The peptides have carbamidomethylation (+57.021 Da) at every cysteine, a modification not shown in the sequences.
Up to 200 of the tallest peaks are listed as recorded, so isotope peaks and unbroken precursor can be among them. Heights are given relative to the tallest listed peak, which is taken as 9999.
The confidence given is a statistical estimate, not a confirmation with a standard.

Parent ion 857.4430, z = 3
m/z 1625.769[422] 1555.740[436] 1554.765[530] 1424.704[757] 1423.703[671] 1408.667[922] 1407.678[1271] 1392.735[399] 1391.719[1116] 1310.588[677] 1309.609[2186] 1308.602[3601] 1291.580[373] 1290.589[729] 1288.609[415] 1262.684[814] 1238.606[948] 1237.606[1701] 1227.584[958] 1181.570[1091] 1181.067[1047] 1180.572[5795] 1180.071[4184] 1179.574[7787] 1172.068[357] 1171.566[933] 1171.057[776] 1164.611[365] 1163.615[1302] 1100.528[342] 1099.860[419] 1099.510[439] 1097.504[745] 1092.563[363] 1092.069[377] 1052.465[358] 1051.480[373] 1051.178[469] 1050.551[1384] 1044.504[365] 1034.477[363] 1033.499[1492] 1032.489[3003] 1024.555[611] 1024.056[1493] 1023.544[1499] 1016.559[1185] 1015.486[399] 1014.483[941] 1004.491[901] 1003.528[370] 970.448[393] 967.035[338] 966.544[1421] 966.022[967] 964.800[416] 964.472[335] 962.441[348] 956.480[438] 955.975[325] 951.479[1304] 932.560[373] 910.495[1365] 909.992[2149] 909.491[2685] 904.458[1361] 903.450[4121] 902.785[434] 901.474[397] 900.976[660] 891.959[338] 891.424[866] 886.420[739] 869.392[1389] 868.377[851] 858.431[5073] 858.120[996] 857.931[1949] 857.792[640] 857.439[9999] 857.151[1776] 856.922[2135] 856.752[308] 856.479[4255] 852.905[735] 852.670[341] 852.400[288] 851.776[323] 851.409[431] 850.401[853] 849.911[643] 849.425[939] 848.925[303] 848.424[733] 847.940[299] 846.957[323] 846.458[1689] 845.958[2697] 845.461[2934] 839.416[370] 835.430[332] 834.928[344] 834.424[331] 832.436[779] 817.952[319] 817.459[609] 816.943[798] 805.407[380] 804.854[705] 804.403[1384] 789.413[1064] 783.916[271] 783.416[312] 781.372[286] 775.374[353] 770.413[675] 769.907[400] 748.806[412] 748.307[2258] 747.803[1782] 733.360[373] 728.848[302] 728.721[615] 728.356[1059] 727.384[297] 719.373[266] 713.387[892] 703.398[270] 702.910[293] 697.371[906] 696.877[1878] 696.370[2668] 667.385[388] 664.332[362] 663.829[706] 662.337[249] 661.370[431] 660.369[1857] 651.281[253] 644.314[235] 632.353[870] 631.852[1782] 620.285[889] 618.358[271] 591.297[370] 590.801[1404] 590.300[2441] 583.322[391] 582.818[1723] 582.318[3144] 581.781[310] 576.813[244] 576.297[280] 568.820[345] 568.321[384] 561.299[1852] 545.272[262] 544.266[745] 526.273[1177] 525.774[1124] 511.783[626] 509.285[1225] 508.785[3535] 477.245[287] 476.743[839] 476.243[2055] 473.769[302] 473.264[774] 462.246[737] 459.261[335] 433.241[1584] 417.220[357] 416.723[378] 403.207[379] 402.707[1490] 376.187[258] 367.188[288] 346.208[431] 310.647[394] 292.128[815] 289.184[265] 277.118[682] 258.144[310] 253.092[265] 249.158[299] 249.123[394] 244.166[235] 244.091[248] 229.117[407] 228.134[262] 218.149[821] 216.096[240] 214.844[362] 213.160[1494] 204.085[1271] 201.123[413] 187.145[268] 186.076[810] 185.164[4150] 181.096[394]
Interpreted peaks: y2 +AK = 218.149, y3 +A = 289.184, y4 +G = 346.208, y5 +S = 433.241, y6 +Q = 561.299, y7 +V = 660.369, y8 +E = 789.413, y9 +N = 903.450, y10 +E = 1032.489, y11 +F = 1179.574, y12 +E = 1308.602, y13 +V = 1407.678, y14 +F = 1554.765, y15 +A = 1625.769, b2 +LV = 213.160, b7 = 832.436, b7 2+ = 416.723, b8 2+ +I = 473.264, b9 +A = 1016.559, b9 2+ = 508.785, b10 +F = 1163.615, b10 2+ = 582.318, b11 +V = 1262.684, b11 2+ = 631.852, b12 +E = 1391.719, b12 2+ = 696.370, b13 2+ +F = 769.907, b14 2+ +E = 834.424, b16 2+ +NE = 955.975, y2-NH3 = 201.123, y6-NH3 = 544.266, y9-NH3 = 886.420, y10-H2O = 1014.483, y11-NH3 2+ = 581.781, y12-H2O = 1290.589, y15-H2O 2+ = 804.403, y21-NH3 2+ = 1171.057, a2 = 185.164, precursor-NH3 3+ = 851.776, precursor 3+ = 857.439, int. QS = 216.096, int. VQ = 228.134, int. DI = 229.117, int. EN = 244.091, int. EF-CO = 249.123, int. HD = 253.092, int. EF = 277.118, int. FVE = 376.187, int. PNRHD = 620.285, b8 2+ iso1 = 473.769, b9 2+ iso1 = 509.285, y6-NH3 iso1 = 545.272, b10 2+ iso1 = 582.818, b10 2+ iso2 = 583.322, b11 2+ iso1 = 632.353, y7 iso1 = 661.370, b12 2+ iso1 = 696.877, b13 2+ iso1 = 770.413, b14 2+ iso1 = 834.928, b14 2+ iso2 = 835.430, y9 iso1 = 904.458, b16 2+ iso1 = 956.480, y10-H2O iso1 = 1015.486, y10 iso1 = 1033.499, b10 iso1 = 1164.611, y21-NH3 2+ iso1 = 1171.566, y21-NH3 2+ iso2 = 1172.068, y11 iso1 = 1180.572, y11 iso2 = 1181.570, y12 iso1 = 1309.609
Potential peptides:
1) LVPNRHDIAFVEFENEVQSGAAK (confidence 90%)
Molecular formula: C114H176N32O36; Backbone bonds with an ion: 16 of 22; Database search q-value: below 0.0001; From protein: RRM domain-containing protein (100122364, A0A7M7R079); Species: Nasonia vitripennis; Stretches of unproven order: L1-V2, P3-D7, A22-K23

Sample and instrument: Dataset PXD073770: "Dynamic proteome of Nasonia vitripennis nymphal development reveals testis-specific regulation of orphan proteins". Source organism: Nasonia vitripennis. Proteins were digested with trypsin. Measurements were performed with Q Exactive HF as the instrument.